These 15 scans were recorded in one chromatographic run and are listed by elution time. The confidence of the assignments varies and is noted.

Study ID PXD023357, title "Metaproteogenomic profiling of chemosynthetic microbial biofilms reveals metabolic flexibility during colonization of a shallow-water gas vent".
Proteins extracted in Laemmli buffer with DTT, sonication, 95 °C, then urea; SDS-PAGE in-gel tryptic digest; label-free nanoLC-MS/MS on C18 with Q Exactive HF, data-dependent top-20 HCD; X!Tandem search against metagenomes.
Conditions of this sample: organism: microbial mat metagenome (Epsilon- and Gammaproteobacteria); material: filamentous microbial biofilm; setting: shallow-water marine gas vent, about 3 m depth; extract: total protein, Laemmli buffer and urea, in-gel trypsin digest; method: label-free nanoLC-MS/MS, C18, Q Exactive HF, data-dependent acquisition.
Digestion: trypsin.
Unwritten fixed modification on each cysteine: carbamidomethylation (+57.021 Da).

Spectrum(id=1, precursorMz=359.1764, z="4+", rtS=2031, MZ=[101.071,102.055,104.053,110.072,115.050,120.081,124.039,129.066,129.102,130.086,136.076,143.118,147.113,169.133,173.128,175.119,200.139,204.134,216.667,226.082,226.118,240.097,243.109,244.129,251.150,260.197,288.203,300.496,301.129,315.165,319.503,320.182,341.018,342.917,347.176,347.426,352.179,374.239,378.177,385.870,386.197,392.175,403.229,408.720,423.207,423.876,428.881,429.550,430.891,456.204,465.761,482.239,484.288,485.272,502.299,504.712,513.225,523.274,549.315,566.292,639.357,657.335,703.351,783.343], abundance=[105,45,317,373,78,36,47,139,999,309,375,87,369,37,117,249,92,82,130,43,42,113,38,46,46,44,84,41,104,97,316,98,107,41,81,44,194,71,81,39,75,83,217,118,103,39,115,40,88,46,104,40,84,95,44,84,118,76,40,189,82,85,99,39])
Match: MEQDKYHQNLK
Match confidence: secure
PTMs: none
Elemental formula: C61H96N18O20S
Monoisotopic mass: 1432.6769 Da
Matched intensity: 46%
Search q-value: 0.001
Peak labels: 101.071 -> Imm-Q, 102.055 -> Imm-E, 104.053 -> Imm-M, 110.072 -> Imm-H, 129.102 -> y1-18, 130.086 -> y1-17, 136.076 -> Imm-Y, 147.113 -> y1, 260.197 -> y2, 320.182 -> y5^2, 374.239 -> y3, 465.761 -> y7^2, 484.288 -> y4-18, 485.272 -> y4-17, 502.299 -> y4, 523.274 -> y8^2, 639.357 -> y5

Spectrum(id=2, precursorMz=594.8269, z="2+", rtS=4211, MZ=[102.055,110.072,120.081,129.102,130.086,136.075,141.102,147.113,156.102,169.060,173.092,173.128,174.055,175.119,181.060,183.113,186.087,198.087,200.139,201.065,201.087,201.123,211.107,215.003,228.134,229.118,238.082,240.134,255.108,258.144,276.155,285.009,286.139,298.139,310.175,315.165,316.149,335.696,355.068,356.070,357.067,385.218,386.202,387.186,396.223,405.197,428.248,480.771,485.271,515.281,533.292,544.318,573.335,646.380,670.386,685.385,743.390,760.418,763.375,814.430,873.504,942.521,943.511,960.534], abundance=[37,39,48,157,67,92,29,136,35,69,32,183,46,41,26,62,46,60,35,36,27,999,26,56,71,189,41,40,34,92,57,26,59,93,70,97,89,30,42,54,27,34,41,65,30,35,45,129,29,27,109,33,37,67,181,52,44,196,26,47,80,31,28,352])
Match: DISLNIKEEK
Match confidence: secure
PTMs: none
Elemental formula: C51H89N13O19
Monoisotopic mass: 1187.6398 Da
Matched intensity: 65%
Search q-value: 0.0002
Peak labels: 102.055 -> Imm-E, 129.102 -> y1-18, 130.086 -> y1-17, 147.113 -> y1, 200.139 -> internal LN-28, 201.123 -> a2, 211.107 -> b2-18, 228.134 -> internal LN, 229.118 -> b2, 258.144 -> y2-18, 276.155 -> y2, 298.139 -> b3-18, 315.165 -> internal SLN, 316.149 -> b3, 387.186 -> y3-18, 405.197 -> y3, 428.248 -> y7-18^2, 480.771 -> y8^2, 485.271 -> internal NIKE, 515.281 -> y4-18, 533.292 -> y4, 646.380 -> y5, 743.390 -> y6-17, 760.418 -> y6, 873.504 -> y7, 942.521 -> y8-18, 943.511 -> y8-17, 960.534 -> y8

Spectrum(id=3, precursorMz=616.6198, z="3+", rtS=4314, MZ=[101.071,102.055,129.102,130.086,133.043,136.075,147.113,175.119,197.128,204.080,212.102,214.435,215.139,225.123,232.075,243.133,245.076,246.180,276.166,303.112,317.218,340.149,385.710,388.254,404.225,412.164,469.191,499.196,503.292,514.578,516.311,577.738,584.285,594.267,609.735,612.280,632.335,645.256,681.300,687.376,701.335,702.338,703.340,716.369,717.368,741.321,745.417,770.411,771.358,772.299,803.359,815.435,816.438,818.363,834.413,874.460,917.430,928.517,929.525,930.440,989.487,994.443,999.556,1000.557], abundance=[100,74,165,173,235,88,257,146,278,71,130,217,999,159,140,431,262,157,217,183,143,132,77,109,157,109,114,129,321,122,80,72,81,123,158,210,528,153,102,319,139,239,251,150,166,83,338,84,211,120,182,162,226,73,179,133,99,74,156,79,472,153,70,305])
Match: IEPPGCSLCM[Oxidation]GNQAAVK
Match confidence: secure
PTMs: oxidation on M10
Elemental formula: C75H126N22O26S3
Monoisotopic mass: 1846.8376 Da
Matched intensity: 41%
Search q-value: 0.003
Peak labels: 101.071 -> Imm-Q, 102.055 -> Imm-E, 129.102 -> y1-18, 130.086 -> y1-17, 133.043 -> Imm-C(cam), 147.113 -> y1, 215.139 -> a2, 225.123 -> b2-18, 243.133 -> b2, 246.180 -> y2, 317.218 -> y3, 388.254 -> y4, 412.164 -> internal PPGC, 499.196 -> internal PPGCS, 516.311 -> y5, 612.280 -> internal PPGCSL, 687.376 -> y7, 741.321 -> b7, 770.411 -> y8-64, 771.358 -> y15-64^2, 803.359 -> y15^2, 834.413 -> y8, 930.440 -> y9-64, 994.443 -> y9
Another precursor seems to contribute: ACALVNQELGR (2+), giving 175.119 -> y1, 232.075 -> b2, 303.112 -> b3, 716.369 -> y6, 815.435 -> y7, 928.517 -> y8, 999.556 -> y9

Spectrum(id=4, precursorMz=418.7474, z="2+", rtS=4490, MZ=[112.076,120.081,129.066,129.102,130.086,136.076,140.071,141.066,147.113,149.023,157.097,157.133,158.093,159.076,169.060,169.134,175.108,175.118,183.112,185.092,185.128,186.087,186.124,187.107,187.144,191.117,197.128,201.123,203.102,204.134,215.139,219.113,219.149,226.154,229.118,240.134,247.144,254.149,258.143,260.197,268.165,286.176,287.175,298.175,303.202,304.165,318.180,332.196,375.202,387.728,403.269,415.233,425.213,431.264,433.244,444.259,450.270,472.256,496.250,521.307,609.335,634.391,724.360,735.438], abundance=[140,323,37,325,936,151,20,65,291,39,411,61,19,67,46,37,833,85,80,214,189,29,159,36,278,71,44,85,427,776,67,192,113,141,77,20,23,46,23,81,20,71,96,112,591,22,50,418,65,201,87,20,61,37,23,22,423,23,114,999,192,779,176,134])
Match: TTIAFVGK
Match confidence: secure
PTMs: none
Elemental formula: C39H65N9O11
Monoisotopic mass: 835.4804 Da
Matched intensity: 80%
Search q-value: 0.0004
Peak labels: 120.081 -> Imm-F, 129.102 -> y1-18, 130.086 -> y1-17, 147.113 -> y1, 157.097 -> internal VG, 157.133 -> internal IA-28, 175.108 -> a2, 185.092 -> b2-18, 185.128 -> internal IA, 186.124 -> y2-18, 187.107 -> y2-17, 187.144 -> internal TI-28, 191.117 -> internal AF-28, 197.128 -> internal TI-18, 203.102 -> b2, 204.134 -> y2, 215.139 -> internal TI, 219.113 -> internal AF, 219.149 -> internal FV-28, 247.144 -> internal FV, 286.176 -> y3-17, 298.175 -> b3-18, 303.202 -> y3, 304.165 -> internal FVG, 318.180 -> internal AFV, 332.196 -> internal IAF, 375.202 -> internal AFVG, 431.264 -> internal IAFV, 433.244 -> y4-17, 450.270 -> y4, 521.307 -> y5, 634.391 -> y6, 735.438 -> y7

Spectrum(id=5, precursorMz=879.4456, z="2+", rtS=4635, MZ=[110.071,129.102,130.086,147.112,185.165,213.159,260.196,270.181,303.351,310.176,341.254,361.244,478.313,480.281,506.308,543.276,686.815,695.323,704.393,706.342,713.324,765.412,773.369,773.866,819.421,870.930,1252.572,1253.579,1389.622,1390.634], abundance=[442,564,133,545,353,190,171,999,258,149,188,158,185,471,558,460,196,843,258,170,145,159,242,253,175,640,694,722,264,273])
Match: VIGVHGNFDDTQNTLK
Match confidence: secure
PTMs: none
Elemental formula: C76H120N22O26
Monoisotopic mass: 1756.8744 Da
Matched intensity: 77%
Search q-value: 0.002
Peak labels: 110.071 -> Imm-H, 129.102 -> y1-18, 130.086 -> y1-17, 147.112 -> y1, 185.165 -> a2, 213.159 -> b2, 260.196 -> y2, 270.181 -> b3, 361.244 -> y3, 478.313 -> a5, 506.308 -> b5, 686.815 -> y12-17^2, 695.323 -> y12^2, 704.393 -> y6, 773.369 -> y14^2, 773.866 -> y14^2 M+1, 819.421 -> y7, 870.930 -> precursor-17^2, 1252.572 -> y11, 1253.579 -> y11 M+1

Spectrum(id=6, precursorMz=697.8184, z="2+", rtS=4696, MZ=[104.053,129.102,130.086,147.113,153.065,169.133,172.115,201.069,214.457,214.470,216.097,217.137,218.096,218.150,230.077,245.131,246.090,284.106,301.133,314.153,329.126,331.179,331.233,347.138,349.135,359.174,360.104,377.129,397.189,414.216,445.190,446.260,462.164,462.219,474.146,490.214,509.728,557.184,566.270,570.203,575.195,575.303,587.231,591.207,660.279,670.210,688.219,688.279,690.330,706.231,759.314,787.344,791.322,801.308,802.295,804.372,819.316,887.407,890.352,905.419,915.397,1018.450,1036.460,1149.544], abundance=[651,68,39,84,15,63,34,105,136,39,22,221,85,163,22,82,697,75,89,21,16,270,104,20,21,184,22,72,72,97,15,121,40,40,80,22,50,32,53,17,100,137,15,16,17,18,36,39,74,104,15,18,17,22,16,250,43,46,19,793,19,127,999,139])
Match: GGMIMTNDEDIAK
Match confidence: secure
PTMs: none
Elemental formula: C56H95N15O22S2
Monoisotopic mass: 1393.6218 Da
Matched intensity: 81%
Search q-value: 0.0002
Peak labels: 104.053 -> Imm-M, 129.102 -> y1-18, 130.086 -> y1-17, 147.113 -> y1, 216.097 -> internal TN, 217.137 -> internal MI-28, 218.096 -> a3, 218.150 -> y2, 230.077 -> internal ND, 245.131 -> internal MI, 246.090 -> b3, 329.126 -> internal MTN-18, 331.179 -> a4, 331.233 -> y3, 347.138 -> internal MTN, 359.174 -> b4, 360.104 -> internal DED, 446.260 -> y4, 462.164 -> internal MTND, 462.219 -> a5, 474.146 -> internal NDED, 490.214 -> b5, 509.728 -> y9-18^2, 566.270 -> y10-18^2, 575.303 -> y5, 688.279 -> b7-17, 690.330 -> y6, 787.344 -> y7-17, 804.372 -> y7, 887.407 -> y8-18, 905.419 -> y8, 1018.450 -> y9-18, 1036.460 -> y9, 1149.544 -> y10

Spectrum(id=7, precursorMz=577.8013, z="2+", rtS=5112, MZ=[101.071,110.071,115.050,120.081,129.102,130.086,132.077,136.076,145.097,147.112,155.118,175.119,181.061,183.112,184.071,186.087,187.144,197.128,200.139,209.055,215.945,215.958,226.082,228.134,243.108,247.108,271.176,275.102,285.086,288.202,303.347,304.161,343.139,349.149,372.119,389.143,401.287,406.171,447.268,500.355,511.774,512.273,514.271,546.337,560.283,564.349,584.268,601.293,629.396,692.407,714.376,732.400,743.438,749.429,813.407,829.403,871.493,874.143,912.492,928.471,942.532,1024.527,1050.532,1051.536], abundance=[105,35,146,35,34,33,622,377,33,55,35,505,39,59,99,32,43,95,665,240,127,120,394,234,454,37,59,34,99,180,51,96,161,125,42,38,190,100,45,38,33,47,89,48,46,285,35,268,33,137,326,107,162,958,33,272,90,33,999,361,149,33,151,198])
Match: NQYGQYLIR
Match confidence: secure
PTMs: none
Elemental formula: C52H79N15O15
Monoisotopic mass: 1153.5880 Da
Matched intensity: 47%
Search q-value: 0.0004
Peak labels: 101.071 -> Imm-Q, 136.076 -> Imm-Y, 175.119 -> y1, 186.087 -> internal GQ, 226.082 -> b2-17, 243.108 -> b2, 271.176 -> y2-17, 288.202 -> y2, 349.149 -> internal QYG, 389.143 -> b3-17, 401.287 -> y3, 406.171 -> b3, 546.337 -> y4-18, 564.349 -> y4, 692.407 -> y5, 732.400 -> y6-17, 749.429 -> y6, 912.492 -> y7

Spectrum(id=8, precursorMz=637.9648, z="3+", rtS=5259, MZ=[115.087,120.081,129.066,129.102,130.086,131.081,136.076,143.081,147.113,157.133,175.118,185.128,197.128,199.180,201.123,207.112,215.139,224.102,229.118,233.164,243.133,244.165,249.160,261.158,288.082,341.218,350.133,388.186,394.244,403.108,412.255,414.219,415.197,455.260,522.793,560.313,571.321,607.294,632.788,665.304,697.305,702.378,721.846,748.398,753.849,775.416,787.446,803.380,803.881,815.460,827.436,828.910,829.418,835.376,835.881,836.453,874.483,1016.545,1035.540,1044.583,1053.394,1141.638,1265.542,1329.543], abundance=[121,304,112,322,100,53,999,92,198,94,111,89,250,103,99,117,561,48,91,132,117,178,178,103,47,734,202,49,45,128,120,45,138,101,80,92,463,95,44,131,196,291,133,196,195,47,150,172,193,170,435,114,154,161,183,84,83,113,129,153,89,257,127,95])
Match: EIYIERDDFM[Oxidation]ENPPK
Match confidence: secure
PTMs: oxidation on M10
Elemental formula: C84H126N20O29S
Monoisotopic mass: 1910.8720 Da
Matched intensity: 46%
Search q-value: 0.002
Peak labels: 120.081 -> Imm-F, 129.102 -> y1-18, 130.086 -> y1-17, 136.076 -> Imm-Y, 147.113 -> y1, 215.139 -> a2, 243.133 -> b2, 244.165 -> y2, 341.218 -> y3, 388.186 -> b3-18, 455.260 -> y4, 632.788 -> y10^2, 665.304 -> y11-64^2, 697.305 -> y11^2, 721.846 -> y12-64^2, 753.849 -> y12^2, 803.380 -> y13-64^2, 803.881 -> y13-64^2 M+1, 835.376 -> y13^2, 835.881 -> y13^2 M+1

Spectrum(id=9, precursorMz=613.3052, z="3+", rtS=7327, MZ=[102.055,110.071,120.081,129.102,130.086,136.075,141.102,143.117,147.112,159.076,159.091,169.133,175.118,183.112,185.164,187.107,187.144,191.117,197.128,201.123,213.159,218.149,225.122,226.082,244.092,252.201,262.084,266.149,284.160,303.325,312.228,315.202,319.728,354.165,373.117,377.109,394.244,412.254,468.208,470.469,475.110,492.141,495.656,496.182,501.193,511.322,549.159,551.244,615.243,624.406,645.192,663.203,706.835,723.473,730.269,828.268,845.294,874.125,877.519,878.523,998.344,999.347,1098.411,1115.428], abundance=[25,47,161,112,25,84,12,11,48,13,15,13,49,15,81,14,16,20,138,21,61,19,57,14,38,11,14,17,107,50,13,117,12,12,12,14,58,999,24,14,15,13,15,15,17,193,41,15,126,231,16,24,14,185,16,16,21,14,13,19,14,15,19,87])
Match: [Gln->pyro-Glu]-QLDNM[Oxidation]DDGNVIIVPPAK
Match confidence: favoured
Other contenders: [Gln->pyro-Glu]-QLDNM[Oxidation]DDGNIVIVPPAK (outside chance)
The peaks leave doubt about the order of one residue pair.
Peak labels (best match): 129.102 -> y1-18, 130.086 -> y1-17, 147.112 -> y1, 185.164 -> internal VI-28, 197.128 -> a2, 201.123 -> y2-17, 213.159 -> internal VI, 218.149 -> y2, 225.122 -> b2, 262.084 -> internal NM[Oxidation], 266.149 -> internal PPA, 315.202 -> y3, 377.109 -> internal DNM[Oxidation], 394.244 -> y4-18, 412.254 -> y4, 492.141 -> internal DNM[Oxidation]D, 511.322 -> y5, 624.406 -> y6

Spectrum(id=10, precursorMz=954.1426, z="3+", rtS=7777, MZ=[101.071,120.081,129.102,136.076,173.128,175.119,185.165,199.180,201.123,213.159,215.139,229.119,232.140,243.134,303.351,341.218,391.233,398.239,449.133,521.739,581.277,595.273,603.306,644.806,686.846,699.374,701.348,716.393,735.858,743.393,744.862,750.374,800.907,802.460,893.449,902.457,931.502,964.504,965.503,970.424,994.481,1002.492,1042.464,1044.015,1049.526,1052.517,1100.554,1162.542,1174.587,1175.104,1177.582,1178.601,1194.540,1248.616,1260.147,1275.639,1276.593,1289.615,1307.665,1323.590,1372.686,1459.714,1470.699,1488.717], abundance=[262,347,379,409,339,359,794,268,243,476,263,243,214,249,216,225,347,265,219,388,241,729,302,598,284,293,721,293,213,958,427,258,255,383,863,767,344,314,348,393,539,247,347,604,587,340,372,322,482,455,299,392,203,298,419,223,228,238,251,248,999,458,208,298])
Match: FKDRHENDFVLSPTNEEAMVNLVR
Match confidence: probable
PTMs: none
Elemental formula: C124H194N36O40S
Monoisotopic mass: 2859.3974 Da
Matched intensity: 32%
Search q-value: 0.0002
Peak labels: 120.081 -> Imm-F, 175.119 -> y1, 521.739 -> b8^2, 595.273 -> b9^2, 644.806 -> b10^2, 686.846 -> y12^2, 701.348 -> b11^2, 735.858 -> b12-18^2, 744.862 -> b12^2, 802.460 -> y7, 931.502 -> y8, 1042.464 -> b8, 1174.587 -> y10, 1275.639 -> y11, 1372.686 -> y12, 1459.714 -> y13, 1470.699 -> b12-18, 1488.717 -> b12

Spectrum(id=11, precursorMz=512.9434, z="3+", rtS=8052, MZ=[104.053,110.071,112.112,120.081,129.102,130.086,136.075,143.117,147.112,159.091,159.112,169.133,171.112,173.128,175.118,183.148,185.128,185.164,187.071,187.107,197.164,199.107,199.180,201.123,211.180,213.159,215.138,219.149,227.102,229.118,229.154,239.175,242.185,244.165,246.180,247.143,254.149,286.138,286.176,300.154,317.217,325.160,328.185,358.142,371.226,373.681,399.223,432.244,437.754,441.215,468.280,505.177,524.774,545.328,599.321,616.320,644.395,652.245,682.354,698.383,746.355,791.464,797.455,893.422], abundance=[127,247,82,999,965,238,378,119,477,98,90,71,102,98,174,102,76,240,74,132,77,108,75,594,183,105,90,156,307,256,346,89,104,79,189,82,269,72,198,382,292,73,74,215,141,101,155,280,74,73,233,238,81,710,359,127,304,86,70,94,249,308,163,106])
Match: KLPEMM[Oxidation]FVIDAVK
Match confidence: probable
PTMs: oxidation on M6
Elemental formula: C70H117N15O19S2
Monoisotopic mass: 1535.8092 Da
Matched intensity: 75%
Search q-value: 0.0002
Peak labels: 104.053 -> Imm-M, 120.081 -> Imm-F, 129.102 -> y1-18, 130.086 -> y1-17, 143.117 -> internal AV-28, 147.112 -> y1, 159.112 -> y3^2, 171.112 -> internal AV, 185.164 -> internal VI-28, 187.071 -> internal DA, 199.107 -> internal PE-28, 201.123 -> internal ID-28, 213.159 -> internal VI, 219.149 -> internal FV-28, 227.102 -> internal PE, 229.118 -> internal ID, 229.154 -> y2-17, 242.185 -> b2, 246.180 -> y2, 247.143 -> internal FV, 286.138 -> internal DAV, 300.154 -> internal IDA, 317.217 -> y3, 328.185 -> internal VID, 358.142 -> internal PEM, 373.681 -> b6^2, 399.223 -> internal VIDA, 432.244 -> y4, 468.280 -> b4, 505.177 -> internal PEMM[Oxidation], 545.328 -> y5, 599.321 -> b5, 644.395 -> y6, 652.245 -> internal PEMM[Oxidation]F, 682.354 -> b6-64, 746.355 -> b6, 791.464 -> y7, 893.422 -> b7

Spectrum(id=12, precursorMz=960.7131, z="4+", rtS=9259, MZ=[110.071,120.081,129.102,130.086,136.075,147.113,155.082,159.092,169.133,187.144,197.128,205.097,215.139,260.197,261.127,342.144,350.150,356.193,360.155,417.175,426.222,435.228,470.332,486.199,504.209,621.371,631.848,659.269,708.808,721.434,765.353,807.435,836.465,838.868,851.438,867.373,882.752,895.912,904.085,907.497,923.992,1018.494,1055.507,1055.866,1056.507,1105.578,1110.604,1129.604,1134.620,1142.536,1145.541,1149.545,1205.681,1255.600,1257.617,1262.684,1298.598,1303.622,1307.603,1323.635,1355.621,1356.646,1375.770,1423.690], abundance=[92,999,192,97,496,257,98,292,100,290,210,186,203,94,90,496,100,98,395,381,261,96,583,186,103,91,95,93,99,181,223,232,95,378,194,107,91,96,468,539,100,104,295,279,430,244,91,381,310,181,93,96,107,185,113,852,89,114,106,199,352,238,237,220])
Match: [Gln->pyro-Glu]-QTFGSDGPPASYEDFSHADVIM[Oxidation]LIGANIADNHPILK
Match confidence: probable
PTMs: cyclisation to pyroglutamate on the N-terminus and oxidation on M22
Elemental formula: C171H255N43O56S
Monoisotopic mass: 3838.8149 Da
Matched intensity: 53%
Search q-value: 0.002
Peak labels: 110.071 -> Imm-H, 120.081 -> Imm-F, 129.102 -> y1-18, 130.086 -> y1-17, 136.075 -> Imm-Y, 147.113 -> y1, 155.082 -> internal GP, 187.144 -> y3^2, 205.097 -> internal FG, 260.197 -> y2, 261.127 -> internal IM[Oxidation], 342.144 -> b3-18, 356.193 -> internal IGAN, 360.155 -> b3, 417.175 -> b4, 470.332 -> y4, 486.199 -> b5-18, 504.209 -> b5, 631.848 -> y12^2, 721.434 -> y6, 836.465 -> y7, 907.497 -> y8, 1129.604 -> y21^2, 1134.620 -> y10, 1262.684 -> y12, 1375.770 -> y13

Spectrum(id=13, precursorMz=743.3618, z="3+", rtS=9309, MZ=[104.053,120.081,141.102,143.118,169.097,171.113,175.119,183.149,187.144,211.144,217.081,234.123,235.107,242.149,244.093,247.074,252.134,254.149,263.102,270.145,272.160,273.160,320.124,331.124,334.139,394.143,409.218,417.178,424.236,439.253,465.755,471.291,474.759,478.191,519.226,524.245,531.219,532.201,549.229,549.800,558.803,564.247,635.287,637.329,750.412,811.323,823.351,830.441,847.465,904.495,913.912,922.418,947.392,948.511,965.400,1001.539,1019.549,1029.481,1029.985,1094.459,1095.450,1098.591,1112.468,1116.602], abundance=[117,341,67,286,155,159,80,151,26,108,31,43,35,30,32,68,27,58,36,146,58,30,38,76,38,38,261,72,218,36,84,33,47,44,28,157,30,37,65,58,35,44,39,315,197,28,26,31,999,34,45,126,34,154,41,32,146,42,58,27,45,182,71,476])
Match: GLMDFAAENFPSTPLLDYAR
Match confidence: secure
PTMs: none
Elemental formula: C101H150N24O31S
Monoisotopic mass: 2227.0620 Da
Matched intensity: 64%
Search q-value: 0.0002
Peak labels: 104.053 -> Imm-M, 120.081 -> Imm-F, 143.118 -> a2, 171.113 -> b2, 175.119 -> y1, 183.149 -> internal PL-28, 211.144 -> internal PL, 235.107 -> internal YA, 244.093 -> internal EN, 247.074 -> internal MD, 263.102 -> internal DF, 334.139 -> internal DFA, 394.143 -> internal MDF, 409.218 -> y3, 417.178 -> b4, 424.236 -> y7^2, 439.253 -> internal PLLD, 465.755 -> y8-18^2, 474.759 -> y8^2, 524.245 -> y4, 564.247 -> b5, 635.287 -> b6, 637.329 -> y5, 750.412 -> y6, 830.441 -> y7-17, 847.465 -> y7, 948.511 -> y8, 1029.481 -> y18^2, 1029.985 -> y18^2 M+1

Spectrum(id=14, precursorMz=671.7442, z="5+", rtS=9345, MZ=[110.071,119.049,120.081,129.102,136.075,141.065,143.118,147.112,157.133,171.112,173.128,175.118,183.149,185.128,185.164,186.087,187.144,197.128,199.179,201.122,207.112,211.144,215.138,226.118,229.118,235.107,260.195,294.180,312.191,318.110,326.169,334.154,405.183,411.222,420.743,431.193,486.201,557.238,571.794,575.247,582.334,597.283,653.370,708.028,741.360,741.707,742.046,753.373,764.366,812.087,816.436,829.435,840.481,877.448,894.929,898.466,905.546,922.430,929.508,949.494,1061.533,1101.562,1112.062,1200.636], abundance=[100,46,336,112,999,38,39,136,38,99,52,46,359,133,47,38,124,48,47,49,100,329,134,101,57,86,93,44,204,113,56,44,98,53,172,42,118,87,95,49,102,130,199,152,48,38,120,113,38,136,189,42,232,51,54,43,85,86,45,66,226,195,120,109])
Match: ASVDMAIAYPITPQSEVMHLVGDIYAQGHIK
Match confidence: probable
PTMs: none
Elemental formula: C150H236N38O45S2
Monoisotopic mass: 3353.6788 Da
Matched intensity: 69%
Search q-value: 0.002
Peak labels: 110.071 -> Imm-H, 129.102 -> y1-18, 136.075 -> Imm-Y, 141.065 -> b2-18, 147.112 -> y1, 157.133 -> internal AI-28, 183.149 -> internal PI-28, 185.128 -> internal AI, 186.087 -> internal QG, 187.144 -> internal IT-28, 197.128 -> internal IT-18, 201.122 -> internal EV-28, 207.112 -> internal AY-28, 211.144 -> internal PI, 215.138 -> internal IT, 226.118 -> internal PQ, 229.118 -> internal EV, 235.107 -> internal AY, 260.195 -> y2, 294.180 -> internal PIT-18, 312.191 -> internal PIT, 318.110 -> internal DMA, 431.193 -> internal DMAI, 486.201 -> b5-18, 557.238 -> b6-18, 575.247 -> b6, 582.334 -> y5, 653.370 -> y6, 708.028 -> y19^3, 741.360 -> b8-18, 741.707 -> y20^3, 816.436 -> y7, 922.430 -> b9, 929.508 -> y8, 1061.533 -> y19^2, 1101.562 -> y10, 1112.062 -> y20^2, 1200.636 -> y11

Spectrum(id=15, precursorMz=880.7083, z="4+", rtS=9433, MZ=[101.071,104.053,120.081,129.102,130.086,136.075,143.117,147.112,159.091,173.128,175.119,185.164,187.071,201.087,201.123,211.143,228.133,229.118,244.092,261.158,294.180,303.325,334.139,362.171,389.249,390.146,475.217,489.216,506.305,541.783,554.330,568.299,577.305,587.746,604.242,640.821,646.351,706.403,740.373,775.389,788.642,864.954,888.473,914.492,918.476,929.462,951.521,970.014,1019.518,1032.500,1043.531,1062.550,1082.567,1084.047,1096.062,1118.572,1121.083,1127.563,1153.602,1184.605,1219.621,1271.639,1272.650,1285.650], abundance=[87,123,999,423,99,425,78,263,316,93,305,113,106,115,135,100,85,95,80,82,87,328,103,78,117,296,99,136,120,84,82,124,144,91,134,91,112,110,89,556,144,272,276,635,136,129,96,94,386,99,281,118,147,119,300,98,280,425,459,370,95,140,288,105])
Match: VGVLHSLSGTMAISETTLKDTM[Oxidation]LMLIDEQNKK
Match confidence: uncertain
Other contenders: VGVLHSLSGTMAISETTLKDTMLM[Oxidation]LIDEQNKK (outside chance)
These differ only in where the modification sits.
Peak labels (best match): 101.071 -> Imm-Q, 104.053 -> Imm-M, 129.102 -> a2, 130.086 -> y1-17, 147.112 -> y1, 362.171 -> internal TM[Oxidation]L, 389.249 -> y3, 506.305 -> b5, 541.783 -> b11^2, 568.299 -> b12-18^2, 577.305 -> b12^2, 646.351 -> y5, 740.373 -> y12^2, 918.476 -> y15^2, 951.521 -> b10, 1019.518 -> y17^2, 1062.550 -> b21-18^2, 1082.567 -> b11, 1084.047 -> y18^2, 1118.572 -> y9, 1127.563 -> y19^2, 1153.602 -> b12, 1219.621 -> y21^2